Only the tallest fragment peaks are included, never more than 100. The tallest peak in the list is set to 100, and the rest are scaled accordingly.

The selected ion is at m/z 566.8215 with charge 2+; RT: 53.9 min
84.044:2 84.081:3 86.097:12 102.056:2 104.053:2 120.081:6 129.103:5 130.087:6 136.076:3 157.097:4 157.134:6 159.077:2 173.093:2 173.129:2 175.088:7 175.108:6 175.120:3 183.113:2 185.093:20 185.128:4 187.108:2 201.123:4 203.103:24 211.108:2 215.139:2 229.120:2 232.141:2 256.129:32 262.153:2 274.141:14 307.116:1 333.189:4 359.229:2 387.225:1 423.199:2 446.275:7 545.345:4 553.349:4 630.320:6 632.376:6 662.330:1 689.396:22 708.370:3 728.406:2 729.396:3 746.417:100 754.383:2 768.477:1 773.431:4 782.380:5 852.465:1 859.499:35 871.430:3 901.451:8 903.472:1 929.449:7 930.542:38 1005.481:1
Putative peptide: TTALGGSVLTGR - 99%
PTMs: none | Molecular formula: C47H85N15O17 | Monoisotopic mass: 1131.6248 Da | Precursor mass error: +3.2 ppm | Stretches of unproven order: none
Ions assigned:
y8 746.417
y10 930.542
y9 859.499
b3-18 256.129
b2 203.103
y7 689.396
b2-18 185.093
b3 274.141
imm(L/I) 86.097
y4 446.275
int(AL-28) 157.134
a2 175.108
y6 632.376
y5 545.345
int(AL) 185.128
y3 333.189
y1 175.120
y8-17 729.396
a4 359.229
y8-18 728.406
int(TG) 159.077
int(TA) 173.093
int(SV) 187.108
y2 232.141
int(LT) 215.139
b4 387.225

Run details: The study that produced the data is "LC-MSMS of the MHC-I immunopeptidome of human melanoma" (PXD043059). Source organism: Homo sapiens. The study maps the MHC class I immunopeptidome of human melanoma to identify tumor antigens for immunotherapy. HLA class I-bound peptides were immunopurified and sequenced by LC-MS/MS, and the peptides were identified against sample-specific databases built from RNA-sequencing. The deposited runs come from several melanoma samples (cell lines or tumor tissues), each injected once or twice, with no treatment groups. Sample details: extract: MHC class I immunoprecipitated peptides. Data were acquired on peptides that had not been treated with a protease. The peptides were measured on orbitrap.